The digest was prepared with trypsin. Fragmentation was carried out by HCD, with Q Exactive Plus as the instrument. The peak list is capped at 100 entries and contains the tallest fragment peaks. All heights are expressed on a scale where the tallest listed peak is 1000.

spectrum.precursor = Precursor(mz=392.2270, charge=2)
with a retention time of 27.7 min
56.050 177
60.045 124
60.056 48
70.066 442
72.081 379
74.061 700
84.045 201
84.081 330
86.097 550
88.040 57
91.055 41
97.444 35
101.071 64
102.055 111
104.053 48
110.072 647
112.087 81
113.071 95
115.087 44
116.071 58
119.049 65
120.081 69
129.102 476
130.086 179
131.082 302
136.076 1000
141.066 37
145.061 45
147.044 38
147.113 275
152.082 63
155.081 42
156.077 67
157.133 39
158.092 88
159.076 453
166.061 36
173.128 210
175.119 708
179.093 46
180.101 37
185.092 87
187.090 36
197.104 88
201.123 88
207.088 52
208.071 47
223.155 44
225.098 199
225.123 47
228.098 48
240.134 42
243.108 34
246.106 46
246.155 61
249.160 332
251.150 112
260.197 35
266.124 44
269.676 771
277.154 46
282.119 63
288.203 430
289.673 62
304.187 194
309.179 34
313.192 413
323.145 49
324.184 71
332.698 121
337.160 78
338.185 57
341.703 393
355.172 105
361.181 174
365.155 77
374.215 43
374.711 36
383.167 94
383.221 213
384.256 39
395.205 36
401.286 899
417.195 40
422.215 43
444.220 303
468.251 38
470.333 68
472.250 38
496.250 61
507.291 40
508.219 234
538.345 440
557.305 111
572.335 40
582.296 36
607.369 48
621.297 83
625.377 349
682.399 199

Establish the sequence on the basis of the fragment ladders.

The uncharged mass of the precursor at m/z 392.2270 (2+) is 782.439 Da.

Series: y; read from: C-terminus; start: water plus a proton (19.018):
y1 175.119: +156.101 = R
y2 288.203: +113.084 = L/I
y3 401.286: +113.083 = L/I
y4 538.345: +137.059 = H
y5 625.377: +87.032 = S
y6 682.399: +57.022 = G
Taking the last y ion from MH+ leaves 101.05 = T

Reading the b ions from the N-terminus, with a proton (1.007) as the start:
b2 159.076: +158.069 = a gap (could be A + S, or G + T, in either order)
b3 246.106: +87.030 = S
b4 383.167: +137.061 = H
b5 496.250: +113.083 = L/I
Step from the final b ion to the whole peptide (MH+ - H2O): 269.19 = a gap (could be L/I + R, in either order)

Calculated mass 782.440 Da; matched peptide TGSHLLR. The ladders do not distinguish L from I.

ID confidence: 99%
Labelled peaks:
  60.045 imm(S)
  74.061 a(1)
  86.097 imm(L/I)
  110.072 imm(H)
  112.087 imm(R-NH3)
  131.082 a(2)
  141.066 b(2)-H2O
  145.061 internal GS
  158.092 y(1)-NH3
  159.076 b(2)
  175.119 y(1)
  197.104 internal SH-CO
  207.088 internal SH-H2O
  223.155 internal HL-CO
  225.098 internal SH
  228.098 b(3)-H2O
  246.106 b(3)
  251.150 internal HL
  269.676 y(4)^2
  282.119 internal GSH
  288.203 y(2)
  304.187 y(5)-H2O^2
  313.192 y(5)^2
  332.698 y(6)-H2O^2
  338.185 internal SHL
  341.703 y(6)^2
  355.172 a(4)
  365.155 b(4)-H2O
  383.167 b(4)
  383.221 precursor-H2O^2
  384.256 y(3)-NH3
  395.205 internal GSHL
  401.286 y(3)
  496.250 b(5)
  538.345 y(4)
  607.369 y(5)-H2O
  625.377 y(5)
  682.399 y(6)